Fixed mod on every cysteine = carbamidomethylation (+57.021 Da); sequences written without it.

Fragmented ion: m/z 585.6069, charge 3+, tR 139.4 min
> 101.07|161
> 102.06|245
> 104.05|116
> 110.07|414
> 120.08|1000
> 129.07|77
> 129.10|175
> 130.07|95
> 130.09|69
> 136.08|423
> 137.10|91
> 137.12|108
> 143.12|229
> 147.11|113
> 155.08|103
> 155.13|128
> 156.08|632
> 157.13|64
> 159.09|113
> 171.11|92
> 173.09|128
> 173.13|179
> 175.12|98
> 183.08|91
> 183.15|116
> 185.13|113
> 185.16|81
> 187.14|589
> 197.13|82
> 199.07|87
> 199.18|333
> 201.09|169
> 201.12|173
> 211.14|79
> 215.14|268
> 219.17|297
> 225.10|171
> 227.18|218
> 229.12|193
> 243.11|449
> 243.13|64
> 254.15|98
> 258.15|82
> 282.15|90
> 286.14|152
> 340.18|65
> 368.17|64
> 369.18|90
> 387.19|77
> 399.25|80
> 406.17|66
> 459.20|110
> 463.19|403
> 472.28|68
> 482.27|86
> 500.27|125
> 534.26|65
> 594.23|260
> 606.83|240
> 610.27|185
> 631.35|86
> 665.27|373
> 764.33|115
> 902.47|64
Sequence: TLDGIFSEQVAMGYSH (prob. 99%)
Calculated monoisotopic mass: 1753.7981 Da; Precursor error: +0.4 ppm; Bond coverage: 10 of 15; Precursor neutral mass: 1753.799 Da; Order not fixed by the main ion series: T1-L2, D3-G4, F6-Q9
Matched peaks: 101.07 imm. Q, 102.06 imm. E, 104.05 imm. M, 110.07 imm. H, 120.08 imm. F, 136.08 imm. Y, 143.12 int(GI-28), 156.08 y1, 171.11 int(GI), 187.14 a2, 197.13 b2-18, 201.12 int(LD-28), 215.14 b2, 225.10 y2-18, 229.12 int(LD), 243.11 y2, 286.14 int(LDG), 369.18 b4-18, 387.19 b4, 406.17 y3, 463.19 y4, 472.28 a5, 482.27 b5-18, 500.27 b5, 594.23 y5, 665.27 y6, 764.33 y7

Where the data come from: Derived from Homo sapiens. Sample details: material: formalin-fixed paraffin-embedded tumor tissue; clinical group: diffuse large B-cell lymphoma; mixed: patient tumor and super-SILAC cell line standard; extract: tryptic peptides, strong anion exchange fractionation. Precursor fragmentation: HCD.